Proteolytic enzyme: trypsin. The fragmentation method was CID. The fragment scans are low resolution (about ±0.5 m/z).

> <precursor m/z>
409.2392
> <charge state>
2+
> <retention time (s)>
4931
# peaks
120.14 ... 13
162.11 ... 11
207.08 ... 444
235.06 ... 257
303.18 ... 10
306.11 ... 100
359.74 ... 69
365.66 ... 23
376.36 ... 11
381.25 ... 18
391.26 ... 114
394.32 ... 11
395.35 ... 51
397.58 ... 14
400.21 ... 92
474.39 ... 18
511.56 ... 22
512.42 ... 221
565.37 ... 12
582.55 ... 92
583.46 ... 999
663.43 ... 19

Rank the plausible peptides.
SFAPFLK[Label:13C(6)15N(2)]
Confidence: near certain
Other possibilities: -

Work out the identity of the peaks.
512.42 -> y(4), 583.46 -> y(5), 365.66 -> y(6)^2+, 235.06 -> b(2), 306.11 -> b(3), 663.43 -> b(6), 207.08 -> a(2), 400.21 -> precursor-H2O^2+, 120.14 -> imm F

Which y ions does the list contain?
y4, y5 and y6.